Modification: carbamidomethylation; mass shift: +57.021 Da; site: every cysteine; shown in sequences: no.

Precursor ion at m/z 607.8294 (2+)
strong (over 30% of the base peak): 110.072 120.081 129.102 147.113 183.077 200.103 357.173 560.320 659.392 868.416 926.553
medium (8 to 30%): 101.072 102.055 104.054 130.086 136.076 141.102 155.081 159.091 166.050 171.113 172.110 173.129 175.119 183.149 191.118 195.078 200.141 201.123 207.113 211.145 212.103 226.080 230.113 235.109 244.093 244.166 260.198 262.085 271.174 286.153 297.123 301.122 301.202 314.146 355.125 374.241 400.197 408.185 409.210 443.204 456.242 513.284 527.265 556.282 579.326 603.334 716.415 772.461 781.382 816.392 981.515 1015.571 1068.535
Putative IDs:
#1 AQNELVWNIK | confident, 99%
Modifications: none
Elemental formula: C55H87N15O16
Calculated monoisotopic mass: 1213.6455 Da
Precursor error: -1.0 ppm
Bonds covered: 7 of 9
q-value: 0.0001
Protein match: Poly [ADP-ribose] polymerase 1 (Parp1, P27008)
Protein positions: 241-250
Measured neutral mass: 1213.644 Da
Peak assignments:
ion	m/z
y4	560.32
b2	200.10
b2-NH3	183.08
y1	147.11
y1-H2O	129.10
y5	659.39
y1-NH3	130.09
y3	374.24
imm. W	159.09
y8	1015.57
imm. Q	101.07
y2	260.20
imm. E	102.06
b5	556.28
internal VWN	400.20
b3-NH3	297.12
b9	1068.54
a2	172.11
a3	286.15
internal LVWN	513.28
b3	314.15

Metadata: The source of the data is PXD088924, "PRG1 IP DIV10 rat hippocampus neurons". Source organism: Rattus norvegicus. Conditions of this sample: material: primary hippocampal neurons, immunoprecipitate; time: 10 days in vitro. Proteolysis: trypsin. The spectra were recorded on Q Exactive HF-X. Charge deconvolution was applied to those fragments whose charge was readable.